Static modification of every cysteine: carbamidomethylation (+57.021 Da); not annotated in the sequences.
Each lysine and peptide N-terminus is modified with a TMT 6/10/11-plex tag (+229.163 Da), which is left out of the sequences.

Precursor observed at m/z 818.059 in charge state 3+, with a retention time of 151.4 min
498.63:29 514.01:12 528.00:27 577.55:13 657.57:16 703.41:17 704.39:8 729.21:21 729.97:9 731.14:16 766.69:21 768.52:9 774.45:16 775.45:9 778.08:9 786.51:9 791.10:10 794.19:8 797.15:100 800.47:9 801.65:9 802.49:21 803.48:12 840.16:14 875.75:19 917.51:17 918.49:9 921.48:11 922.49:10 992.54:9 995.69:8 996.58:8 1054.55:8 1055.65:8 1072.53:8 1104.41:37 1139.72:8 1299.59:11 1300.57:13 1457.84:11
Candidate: ICALDDHVCM[Oxidation]AFAGLTADAR
Conf.: very strong, 99%
Also possible: none
Modified residues: oxidation on M10
Elemental formula: C100[13C]4H167N28[15N]O33S3
Intensity explained: 52%
Bond coverage: 10 of 19
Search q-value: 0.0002
Species: Homo sapiens
Observed mass: 2451.155 Da
Order not shown by the fragments: I1-D5, G14-D18, A19-R20
Peak labels:
mz,ion
1104.41,b18^2+
528.00,b7^2+
766.69,b11^2+
802.49,b5
875.75,b13^2+
703.41,y7
917.51,b6
731.14,b10^2+
657.57,b9^2+
774.45,y8
840.16,b12^2+
577.55,b8^2+
803.48,b5 13C
921.48,y9
1299.59,y12
775.45,y8 13C
768.52,y14^2+
918.49,b6 13C
992.54,y10
1054.55,b7
704.39,y7 13C

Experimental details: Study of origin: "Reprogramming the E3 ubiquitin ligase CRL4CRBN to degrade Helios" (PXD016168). This sample is of Homo sapiens origin. Sample conditions: run type: fraction series; strain: Jurkat; material: cells; health: T-cell acute lymphoblastic leukemia cell line; time: 4 hours; tmt channels: vehicle (DMSO) x3, ALV1 1 µM, ALV2 1 µM; fraction: 9. Digestion: trypsin. Instrument = Orbitrap Fusion Lumos; fragmentation = CID. Fragment masses are of low resolution, good to about 0.5 m/z.